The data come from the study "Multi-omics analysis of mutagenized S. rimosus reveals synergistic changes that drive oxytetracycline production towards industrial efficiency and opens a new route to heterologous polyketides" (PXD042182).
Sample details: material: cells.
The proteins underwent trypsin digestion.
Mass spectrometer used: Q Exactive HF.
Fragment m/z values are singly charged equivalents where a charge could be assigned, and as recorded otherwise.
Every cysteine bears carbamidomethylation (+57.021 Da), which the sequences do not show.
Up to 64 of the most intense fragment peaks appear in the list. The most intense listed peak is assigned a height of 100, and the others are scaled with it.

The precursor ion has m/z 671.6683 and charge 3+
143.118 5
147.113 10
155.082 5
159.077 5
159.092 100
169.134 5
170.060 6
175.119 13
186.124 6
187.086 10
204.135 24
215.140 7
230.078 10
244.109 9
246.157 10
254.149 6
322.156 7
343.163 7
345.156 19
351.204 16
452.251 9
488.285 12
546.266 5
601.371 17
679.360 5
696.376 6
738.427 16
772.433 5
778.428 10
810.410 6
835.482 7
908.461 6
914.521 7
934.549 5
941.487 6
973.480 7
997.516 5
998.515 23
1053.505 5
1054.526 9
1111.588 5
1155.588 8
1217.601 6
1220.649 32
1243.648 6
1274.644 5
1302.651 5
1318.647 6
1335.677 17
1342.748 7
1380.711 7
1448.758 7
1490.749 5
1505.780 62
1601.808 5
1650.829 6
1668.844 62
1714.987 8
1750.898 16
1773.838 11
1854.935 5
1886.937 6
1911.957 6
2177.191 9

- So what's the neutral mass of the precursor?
  The m/z less the proton mass (1.00728), all multiplied by 3, is 2011.983 Da.

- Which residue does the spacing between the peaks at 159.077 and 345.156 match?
  A residue mass of 186.079, that of tryptophan (W), matches the observed gap of 186.079.

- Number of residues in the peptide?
  18 amino acid residues.

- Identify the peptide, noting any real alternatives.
  TGWYGIDGVRPDLMTFGK
Match probability: 99%
Alternatives: -

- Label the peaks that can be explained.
  147.113 y1; 159.077 b2; 159.092 immonium W; 186.124 y2-18; 204.135 y2; 244.109 internal-GW; 343.163 internal-GIDG; 345.156 b3; 351.204 y3; 452.251 y4; 696.376 y6; 908.461 y8; 1220.649 y11; 1318.647 y12-17; 1335.677 y12; 1448.758 y13; 1505.780 y14; 1650.829 y15-18; 1668.844 y15; 1854.935 y16; 1911.957 y17

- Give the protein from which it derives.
  Glutamate-1-semialdehyde 2,1-aminomutase (hemL2, A0ABY3Z3R8), residues 254 to 271.

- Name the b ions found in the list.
  b2 and b3.

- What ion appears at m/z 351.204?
  m/z 351.204: y3, the last 3 residues (FGK), charge 1+.

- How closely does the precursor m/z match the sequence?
  Theory gives m/z 671.6681; the error is then +0.2 ppm.